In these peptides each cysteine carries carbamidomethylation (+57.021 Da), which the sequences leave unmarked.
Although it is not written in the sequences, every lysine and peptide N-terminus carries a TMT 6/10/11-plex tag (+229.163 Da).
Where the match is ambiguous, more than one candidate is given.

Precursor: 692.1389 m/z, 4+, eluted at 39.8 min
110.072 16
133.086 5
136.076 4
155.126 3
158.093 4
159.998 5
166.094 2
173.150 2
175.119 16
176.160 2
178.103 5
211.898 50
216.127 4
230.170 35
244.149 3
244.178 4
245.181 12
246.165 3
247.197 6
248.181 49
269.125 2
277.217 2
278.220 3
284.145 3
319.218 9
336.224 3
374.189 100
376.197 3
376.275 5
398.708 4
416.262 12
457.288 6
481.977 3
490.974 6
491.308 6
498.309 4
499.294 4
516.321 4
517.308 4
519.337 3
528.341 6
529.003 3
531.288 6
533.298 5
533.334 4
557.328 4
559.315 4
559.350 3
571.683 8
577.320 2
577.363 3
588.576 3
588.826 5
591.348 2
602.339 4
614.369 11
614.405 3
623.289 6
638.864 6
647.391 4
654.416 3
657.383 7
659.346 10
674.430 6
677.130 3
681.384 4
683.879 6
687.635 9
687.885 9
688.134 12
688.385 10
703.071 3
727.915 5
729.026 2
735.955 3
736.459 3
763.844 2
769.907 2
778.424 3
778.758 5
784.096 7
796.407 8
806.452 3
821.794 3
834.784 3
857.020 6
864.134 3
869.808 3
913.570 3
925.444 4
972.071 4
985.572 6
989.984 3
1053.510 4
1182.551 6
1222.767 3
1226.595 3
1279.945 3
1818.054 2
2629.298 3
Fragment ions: 175.119 y1; 416.262 y3; 531.288 y4; 659.346 y5; 796.407 y6; 398.708 y6^2; 925.444 y7; 1053.510 y8; 1182.551 y9; 336.224 b4^2; 913.570 b6; 457.288 b6^2; 557.328 b8^2; 735.955 b9^2; 490.974 b9^3; 857.020 b11^2; 571.683 b11^3; 614.369 b12^3; 985.572 b13^2; 657.383 b13^3; 703.071 b14^3; 784.096 b16^3; 821.794 b17^3; 158.093 y1-NH3; 654.416 b4-NH3; 687.635 precursor-H2O^4; 687.885 precursor-NH3^4; 110.072 H immonium; 230.170 tag ion; 491.308 b9^3 iso1; 688.134 precursor-NH3^4 iso1; 688.385 precursor-NH3^4 iso2; 736.459 b9^2 iso1
Hits:
1) RLTALEAEKIEQEHQDLQR, probability 0.99
Chemical formula: C113[13C]8H203N33[15N]2O38 | Mass error: +1.0 ppm | Share of listed intensity explained: 36% | Protein: DNA gyrase subunit A (gyrA, Q31RN3) | Neutral mass: 2764.526 Da | Order taken from the database: R1-A4, L5-E6, A7-E8

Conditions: The material is from Synechococcus elongatus PCC 7942 = FACHB-805. Experimental condition: strain: PCC 7942; method: TMT labelling, nanoLC-MS/MS Q Exactive HF-X, HCD DDA; mixed conditions: uninduced, 2 h induced, 4 h induced degron system (3 replicates each). Cleavage enzyme: trypsin.